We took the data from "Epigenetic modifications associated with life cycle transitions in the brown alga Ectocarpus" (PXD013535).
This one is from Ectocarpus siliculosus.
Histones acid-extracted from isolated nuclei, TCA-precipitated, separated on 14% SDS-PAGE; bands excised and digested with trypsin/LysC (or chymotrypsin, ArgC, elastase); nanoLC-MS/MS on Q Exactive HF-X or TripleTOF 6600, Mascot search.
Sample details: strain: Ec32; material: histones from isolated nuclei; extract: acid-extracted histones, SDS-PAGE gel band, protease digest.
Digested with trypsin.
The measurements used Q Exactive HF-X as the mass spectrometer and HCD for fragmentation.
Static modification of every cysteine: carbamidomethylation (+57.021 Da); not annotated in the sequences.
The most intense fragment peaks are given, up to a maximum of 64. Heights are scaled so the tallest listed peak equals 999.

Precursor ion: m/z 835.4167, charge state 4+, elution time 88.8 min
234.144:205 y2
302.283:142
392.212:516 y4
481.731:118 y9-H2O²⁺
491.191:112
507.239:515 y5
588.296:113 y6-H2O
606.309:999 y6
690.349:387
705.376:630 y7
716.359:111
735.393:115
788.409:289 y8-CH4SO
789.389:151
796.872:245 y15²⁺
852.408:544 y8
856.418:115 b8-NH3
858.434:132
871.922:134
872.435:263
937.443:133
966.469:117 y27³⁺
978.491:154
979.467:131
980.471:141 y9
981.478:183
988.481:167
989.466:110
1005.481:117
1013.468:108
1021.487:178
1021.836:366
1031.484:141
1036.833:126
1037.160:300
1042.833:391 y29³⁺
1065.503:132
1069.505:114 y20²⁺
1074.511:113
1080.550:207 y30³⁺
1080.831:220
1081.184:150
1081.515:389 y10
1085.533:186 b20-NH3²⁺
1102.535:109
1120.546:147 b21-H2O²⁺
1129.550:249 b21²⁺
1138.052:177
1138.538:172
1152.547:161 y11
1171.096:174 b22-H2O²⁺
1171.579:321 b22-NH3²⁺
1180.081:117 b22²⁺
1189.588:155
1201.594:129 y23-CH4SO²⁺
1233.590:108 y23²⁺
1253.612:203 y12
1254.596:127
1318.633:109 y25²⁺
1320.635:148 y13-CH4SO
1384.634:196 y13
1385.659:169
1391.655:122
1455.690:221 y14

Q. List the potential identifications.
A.
1. VINDNFGIKEALMTTVHAMTATQM[+15.9949]VVDGTSK, high, 99%